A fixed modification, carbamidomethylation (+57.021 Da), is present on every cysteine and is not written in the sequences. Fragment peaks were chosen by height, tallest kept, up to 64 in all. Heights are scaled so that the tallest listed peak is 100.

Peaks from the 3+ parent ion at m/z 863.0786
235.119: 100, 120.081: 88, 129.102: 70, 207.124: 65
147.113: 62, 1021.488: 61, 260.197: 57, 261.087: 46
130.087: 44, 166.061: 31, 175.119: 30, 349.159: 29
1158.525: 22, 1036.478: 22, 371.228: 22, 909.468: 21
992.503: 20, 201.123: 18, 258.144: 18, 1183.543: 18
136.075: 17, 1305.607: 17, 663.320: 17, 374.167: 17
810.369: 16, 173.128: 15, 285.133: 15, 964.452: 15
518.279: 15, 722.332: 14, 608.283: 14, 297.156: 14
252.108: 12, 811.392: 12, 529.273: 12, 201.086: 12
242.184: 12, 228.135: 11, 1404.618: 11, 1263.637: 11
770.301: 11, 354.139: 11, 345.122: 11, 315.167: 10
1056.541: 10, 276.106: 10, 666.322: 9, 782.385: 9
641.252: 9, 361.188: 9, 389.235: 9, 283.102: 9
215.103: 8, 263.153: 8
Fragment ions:
147.113: y1
260.197: y2
389.235: y3
518.279: y4
964.452: y10
1021.488: y11
1158.525: y12
1305.607: y13
261.087: b2
374.167: b3
608.283: b5
722.332: b6
1036.478: b9
1183.543: b10
129.102: y1-H2O
130.087: y1-NH3
242.184: y2-H2O
371.228: y3-H2O
173.128: internal SL-CO
201.086: internal AE
201.123: internal SL
207.124: internal PH-CO
228.135: internal LN
235.119: internal PH
252.108: internal HN
285.133: internal FH
297.156: internal NSL-H2O
315.167: internal NSL
349.159: internal PHN
361.188: internal NFV
663.320: internal PHNSLN
120.081: imm(F)
136.075: imm(Y)
What it could be:
1. YN[Ammonia-loss]LPHNSLNFVFHGGSGSSAEEIK (leaning)
Neutral mass: 2586.214 Da

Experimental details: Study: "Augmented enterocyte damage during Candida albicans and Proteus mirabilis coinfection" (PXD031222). Organisms in this study: Candida albicans and Proteus mirabilis HI4320. Sample details: strain: HI4320; medium: KBM cell culture medium; treatment: none (unconditioned medium); time: 5 h. Peptides were produced with trypsin as the protease. Spectrometer: Q Exactive HF.